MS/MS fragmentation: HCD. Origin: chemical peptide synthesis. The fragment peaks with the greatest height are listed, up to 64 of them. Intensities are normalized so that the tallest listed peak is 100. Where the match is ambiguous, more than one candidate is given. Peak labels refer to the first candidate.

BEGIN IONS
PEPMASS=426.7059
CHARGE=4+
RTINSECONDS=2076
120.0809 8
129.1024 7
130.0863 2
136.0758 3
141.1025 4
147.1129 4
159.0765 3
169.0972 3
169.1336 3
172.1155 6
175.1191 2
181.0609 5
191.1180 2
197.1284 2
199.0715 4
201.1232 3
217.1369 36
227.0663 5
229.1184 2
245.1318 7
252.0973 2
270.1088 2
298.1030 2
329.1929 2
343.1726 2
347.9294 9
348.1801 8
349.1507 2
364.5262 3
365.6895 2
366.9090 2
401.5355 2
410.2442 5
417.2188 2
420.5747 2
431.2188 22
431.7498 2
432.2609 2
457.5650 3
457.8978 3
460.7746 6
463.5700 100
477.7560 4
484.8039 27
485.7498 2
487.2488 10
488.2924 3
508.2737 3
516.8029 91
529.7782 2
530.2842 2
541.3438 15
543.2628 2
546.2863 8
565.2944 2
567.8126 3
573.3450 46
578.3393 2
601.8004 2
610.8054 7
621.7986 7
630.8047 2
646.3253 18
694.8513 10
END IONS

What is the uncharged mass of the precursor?
Multiplying (m/z − 1.00728) by 4 gives a neutral mass of 1702.794 Da.

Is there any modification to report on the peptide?
None.

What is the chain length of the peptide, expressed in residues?
It contains 14 residues.

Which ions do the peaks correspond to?
147.1129 -> y1; 477.7560 -> y7 2+; 546.2863 -> y8 2+; 364.5262 -> y8 3+; 610.8054 -> y9 2+; 646.3253 -> y10 2+; 431.2188 -> y10 3+; 694.8513 -> y11 2+; 463.5700 -> y11 3+; 347.9294 -> y11 4+; 487.2488 -> y12 3+; 365.6895 -> y12 4+; 129.1024 -> y1-H2O; 130.0863 -> y1-NH3; 601.8004 -> y9-H2O 2+; 227.0663 -> b2-H2O; 298.1030 -> b3-H2O; 120.0809 -> immonium F; 348.1801 -> y11 4+ isotope

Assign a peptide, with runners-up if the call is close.
EDAPAEHVERFFEK
Est. probability: 99%
Alternative assignments: none